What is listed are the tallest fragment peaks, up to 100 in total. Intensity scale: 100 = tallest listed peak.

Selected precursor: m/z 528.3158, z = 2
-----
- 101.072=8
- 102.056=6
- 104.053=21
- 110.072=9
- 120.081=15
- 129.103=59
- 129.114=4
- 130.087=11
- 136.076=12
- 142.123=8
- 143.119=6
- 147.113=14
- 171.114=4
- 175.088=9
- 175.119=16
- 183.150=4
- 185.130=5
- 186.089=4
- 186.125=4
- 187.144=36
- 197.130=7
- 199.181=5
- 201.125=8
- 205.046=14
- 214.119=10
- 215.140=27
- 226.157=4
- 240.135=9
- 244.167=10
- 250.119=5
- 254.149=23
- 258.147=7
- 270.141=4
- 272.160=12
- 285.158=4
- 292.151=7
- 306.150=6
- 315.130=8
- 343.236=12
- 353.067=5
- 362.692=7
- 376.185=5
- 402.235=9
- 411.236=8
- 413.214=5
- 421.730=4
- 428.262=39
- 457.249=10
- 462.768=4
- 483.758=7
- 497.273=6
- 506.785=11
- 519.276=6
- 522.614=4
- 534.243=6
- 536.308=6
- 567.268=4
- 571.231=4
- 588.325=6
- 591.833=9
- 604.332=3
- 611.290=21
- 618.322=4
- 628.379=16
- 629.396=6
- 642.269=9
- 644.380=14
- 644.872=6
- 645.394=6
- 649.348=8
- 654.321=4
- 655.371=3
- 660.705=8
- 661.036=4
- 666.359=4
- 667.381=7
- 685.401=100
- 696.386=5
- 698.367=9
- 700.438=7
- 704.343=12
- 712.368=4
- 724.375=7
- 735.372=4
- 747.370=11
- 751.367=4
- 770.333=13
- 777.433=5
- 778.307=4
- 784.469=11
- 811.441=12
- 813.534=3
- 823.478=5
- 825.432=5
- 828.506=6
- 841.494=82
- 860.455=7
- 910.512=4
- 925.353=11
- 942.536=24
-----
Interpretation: ITGVGTVPVGR
Confidence: 0.99
Modified residues: none | Formula: C46H82N14O14 | Precursor mass error: +3.4 ppm | Bond coverage: 7 of 10 | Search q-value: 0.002 | Taxon: Methanococcus maripaludis | Measured neutral mass: 1054.617 Da | Specificity: one end was not made by the enzyme | Stretches of unproven order: T6-V7, P8-G10
Assigned peaks: 129.114: immonium R | 175.119: y1+ | 187.144: a2+ | 197.130: b2-H2O+ | 214.119: internal-GVG | 215.140: b2+ | 240.135: internal-TGV-H2O | 244.167: a3+ | 254.149: b3-H2O+ | 258.147: internal-TGV | 272.160: b3+ | 411.236: y4-NH3+ | 428.262: y4+ | 462.768: y10-H2O++ | 628.379: y6+ | 685.401: y7+ | 784.469: y8+ | 823.478: y9-H2O+ | 841.494: y9+ | 942.536: y10+

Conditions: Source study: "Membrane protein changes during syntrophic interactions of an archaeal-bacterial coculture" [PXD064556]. Species in the dataset: Nitratidesulfovibrio vulgaris str. Hildenborough and Methanococcus maripaludis S2. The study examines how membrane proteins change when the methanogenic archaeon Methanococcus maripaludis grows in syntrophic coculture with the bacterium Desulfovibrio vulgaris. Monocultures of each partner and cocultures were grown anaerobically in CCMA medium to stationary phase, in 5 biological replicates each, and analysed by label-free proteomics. Recorded for this sample: treatment: monoculture; material: whole cells; medium: CCMA medium, anaerobic, 37 °C; time: stationary phase. Cleaved with trypsin. Run on Orbitrap Exploris 480, fragmented with HCD.